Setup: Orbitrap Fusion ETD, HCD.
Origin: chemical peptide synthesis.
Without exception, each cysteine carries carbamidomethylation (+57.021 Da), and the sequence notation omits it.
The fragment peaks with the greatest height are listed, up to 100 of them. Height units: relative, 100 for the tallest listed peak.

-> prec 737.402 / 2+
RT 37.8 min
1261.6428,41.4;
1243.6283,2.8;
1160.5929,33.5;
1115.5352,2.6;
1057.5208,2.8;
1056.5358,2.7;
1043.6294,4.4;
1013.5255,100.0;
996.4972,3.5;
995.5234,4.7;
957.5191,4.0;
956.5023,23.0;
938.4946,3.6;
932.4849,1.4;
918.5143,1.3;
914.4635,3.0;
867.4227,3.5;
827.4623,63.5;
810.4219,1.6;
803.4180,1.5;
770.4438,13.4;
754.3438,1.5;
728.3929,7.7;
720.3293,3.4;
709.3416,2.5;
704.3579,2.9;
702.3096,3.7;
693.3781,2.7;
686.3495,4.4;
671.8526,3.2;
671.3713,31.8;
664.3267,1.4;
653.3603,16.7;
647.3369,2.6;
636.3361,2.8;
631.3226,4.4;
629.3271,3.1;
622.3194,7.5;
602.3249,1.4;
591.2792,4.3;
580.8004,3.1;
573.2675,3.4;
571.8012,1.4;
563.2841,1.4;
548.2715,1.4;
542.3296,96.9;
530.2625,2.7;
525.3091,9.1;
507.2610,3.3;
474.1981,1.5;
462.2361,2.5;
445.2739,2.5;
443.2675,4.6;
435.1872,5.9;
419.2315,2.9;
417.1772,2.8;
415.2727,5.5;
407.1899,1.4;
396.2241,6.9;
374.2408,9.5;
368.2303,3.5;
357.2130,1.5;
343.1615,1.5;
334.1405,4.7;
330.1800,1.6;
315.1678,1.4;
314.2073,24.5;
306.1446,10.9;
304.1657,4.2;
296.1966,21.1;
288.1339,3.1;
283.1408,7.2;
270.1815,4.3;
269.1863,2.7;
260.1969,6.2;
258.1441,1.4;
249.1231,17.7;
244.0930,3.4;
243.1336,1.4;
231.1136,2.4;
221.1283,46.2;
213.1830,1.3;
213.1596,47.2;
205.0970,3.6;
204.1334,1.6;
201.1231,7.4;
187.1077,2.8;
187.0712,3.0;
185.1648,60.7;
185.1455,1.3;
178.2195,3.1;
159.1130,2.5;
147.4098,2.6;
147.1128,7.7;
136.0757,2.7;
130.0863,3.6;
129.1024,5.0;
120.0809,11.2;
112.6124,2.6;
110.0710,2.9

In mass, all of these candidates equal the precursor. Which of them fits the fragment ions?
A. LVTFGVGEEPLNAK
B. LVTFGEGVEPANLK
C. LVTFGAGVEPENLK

B, sequence LVTFGEGVEPANLK.

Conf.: 99%
Fragment ions:
147.1128  y1
260.1969  y2
374.2408  y3
445.2739  y4
542.3296  y5
671.3713  y6
770.4438  y7
827.4623  y8
956.5023  y9
1013.5255  y10
507.2610  y10(2+)
1160.5929  y11
580.8004  y11(2+)
1261.6428  y12
631.3226  y12(2+)
213.1596  b2
314.2073  b3
647.3369  b6
704.3579  b7
129.1024  y1-H2O
130.0863  y1-NH3
357.2130  y3-NH3
653.3603  y6-H2O
938.4946  y9-H2O
995.5234  y10-H2O
996.4972  y10-NH3
571.8012  y11-H2O(2+)
1243.6283  y12-H2O
622.3194  y12-H2O(2+)
671.8526  y13-H2O(2+)
296.1966  b3-H2O
443.2675  b4-H2O
629.3271  b6-H2O
686.3495  b7-H2O
914.4635  b9-H2O
185.1648  a2
728.3929  precursor-H2O(2+)
187.0712  int. GE
201.1231  int. VT
205.0970  int. FG
221.1283  int. TF-CO
231.1136  int. TF-H2O
244.0930  int. GEG
249.1231  int. TF
283.1408  int. PAN
288.1339  int. TFG-H2O
306.1446  int. TFG
334.1405  int. FGE
343.1615  int. GEGV
396.2241  int. PANL
435.1872  int. TFGE
120.0809  immonium F
957.5191  y9+i